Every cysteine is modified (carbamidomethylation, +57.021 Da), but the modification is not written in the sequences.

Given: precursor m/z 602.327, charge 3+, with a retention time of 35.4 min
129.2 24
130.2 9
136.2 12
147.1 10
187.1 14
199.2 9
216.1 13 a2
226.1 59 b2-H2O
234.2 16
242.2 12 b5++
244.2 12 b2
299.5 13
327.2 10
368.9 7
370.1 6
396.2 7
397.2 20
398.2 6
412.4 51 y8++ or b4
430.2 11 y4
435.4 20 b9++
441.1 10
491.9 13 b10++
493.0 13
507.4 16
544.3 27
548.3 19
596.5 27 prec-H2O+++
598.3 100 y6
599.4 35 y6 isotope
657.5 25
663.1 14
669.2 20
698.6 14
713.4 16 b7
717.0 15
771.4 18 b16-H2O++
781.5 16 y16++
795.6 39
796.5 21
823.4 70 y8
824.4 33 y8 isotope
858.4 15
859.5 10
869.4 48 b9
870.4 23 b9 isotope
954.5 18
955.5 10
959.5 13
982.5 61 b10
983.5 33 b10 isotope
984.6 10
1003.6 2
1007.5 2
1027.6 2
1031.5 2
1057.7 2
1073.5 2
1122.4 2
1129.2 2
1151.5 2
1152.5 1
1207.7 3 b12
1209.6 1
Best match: SRAPATEVGLPQPAPSAR
ID confidence: confident
Mods: none
Bonds covered: 7 of 17
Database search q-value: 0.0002
Protein match: Proline rich 36 (Prr36, E9PV26)
Residues: 216-233
Measured neutral mass: 1803.959 Da

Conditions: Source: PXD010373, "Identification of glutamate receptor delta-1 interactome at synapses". Taxonomy: Mus musculus. Sample conditions: strain: Swiss; material: brain synaptic membrane fraction; time: postnatal day 15; extract: immunoprecipitation, on-bead tryptic digest. Proteolysis: trypsin. Setup: Orbitrap Fusion Lumos, HCD. Fragment tolerance: 0.5 m/z.